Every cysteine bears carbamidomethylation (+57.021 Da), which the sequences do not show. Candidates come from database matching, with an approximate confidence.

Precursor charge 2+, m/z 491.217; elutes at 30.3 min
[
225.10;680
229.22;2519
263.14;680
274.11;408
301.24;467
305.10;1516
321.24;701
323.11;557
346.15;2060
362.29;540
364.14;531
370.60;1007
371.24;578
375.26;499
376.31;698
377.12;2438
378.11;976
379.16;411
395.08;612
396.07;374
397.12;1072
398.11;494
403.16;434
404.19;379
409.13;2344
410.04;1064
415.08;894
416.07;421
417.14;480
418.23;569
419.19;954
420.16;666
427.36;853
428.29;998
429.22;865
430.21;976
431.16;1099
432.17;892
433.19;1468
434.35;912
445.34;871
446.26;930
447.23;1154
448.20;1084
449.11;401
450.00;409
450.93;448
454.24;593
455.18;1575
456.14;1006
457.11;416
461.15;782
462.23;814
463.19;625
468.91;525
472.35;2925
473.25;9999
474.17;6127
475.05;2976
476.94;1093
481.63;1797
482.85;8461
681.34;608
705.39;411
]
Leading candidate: M[Oxidation]CSLPMAR
Probability correct: 0.75
Neutral mass: 980.419 Da
Ion assignments: b3 395.08, y3 or b3-18 377.12

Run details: Taxonomy: Homo sapiens. Digestion: trypsin. Precursor fragmentation: CID. Expect fragment mass errors of up to 0.5 m/z.